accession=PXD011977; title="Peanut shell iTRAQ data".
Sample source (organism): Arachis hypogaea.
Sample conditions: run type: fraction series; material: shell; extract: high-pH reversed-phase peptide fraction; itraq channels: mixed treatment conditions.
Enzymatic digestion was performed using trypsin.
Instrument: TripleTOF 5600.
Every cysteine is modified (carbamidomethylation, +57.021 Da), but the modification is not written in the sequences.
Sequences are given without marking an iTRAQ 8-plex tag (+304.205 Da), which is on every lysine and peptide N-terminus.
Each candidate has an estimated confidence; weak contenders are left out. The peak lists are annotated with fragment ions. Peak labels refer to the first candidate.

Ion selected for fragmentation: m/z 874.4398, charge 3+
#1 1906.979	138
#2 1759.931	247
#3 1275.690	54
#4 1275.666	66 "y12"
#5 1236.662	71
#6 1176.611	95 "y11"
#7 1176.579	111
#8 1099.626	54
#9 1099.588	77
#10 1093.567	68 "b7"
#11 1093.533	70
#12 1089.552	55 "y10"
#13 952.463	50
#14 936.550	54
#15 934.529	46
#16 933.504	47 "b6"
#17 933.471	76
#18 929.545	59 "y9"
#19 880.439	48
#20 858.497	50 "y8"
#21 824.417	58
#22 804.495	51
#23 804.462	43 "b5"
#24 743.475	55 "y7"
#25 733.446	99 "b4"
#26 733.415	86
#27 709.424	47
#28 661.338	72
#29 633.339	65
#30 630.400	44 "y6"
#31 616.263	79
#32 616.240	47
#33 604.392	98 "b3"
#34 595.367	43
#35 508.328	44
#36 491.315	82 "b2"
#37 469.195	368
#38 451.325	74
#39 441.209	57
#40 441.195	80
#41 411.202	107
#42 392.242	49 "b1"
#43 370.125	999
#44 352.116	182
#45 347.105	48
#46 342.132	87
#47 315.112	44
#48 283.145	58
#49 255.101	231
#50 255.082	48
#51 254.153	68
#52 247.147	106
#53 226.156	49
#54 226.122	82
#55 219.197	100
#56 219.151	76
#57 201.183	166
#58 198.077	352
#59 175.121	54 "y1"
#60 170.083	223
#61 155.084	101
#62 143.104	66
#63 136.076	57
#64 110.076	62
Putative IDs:
1. SVLEAECPGVVSCADIVALTAR (prob. 90%)
Mods: only the fixed ones
Molecular formula: C104[13C]7H189N30[15N]O37S2
Calculated mass: 2620.3507 Da
Mass error: -20.3 ppm
Share of listed intensity explained: 15%
Cleavages seen: 15 of 21
Source protein: Peroxidase (Ahy_A03g015616, A0A445E0U7)
Residues: 107-128
Species: Arachis hypogaea
Neutral mass: 2620.298 Da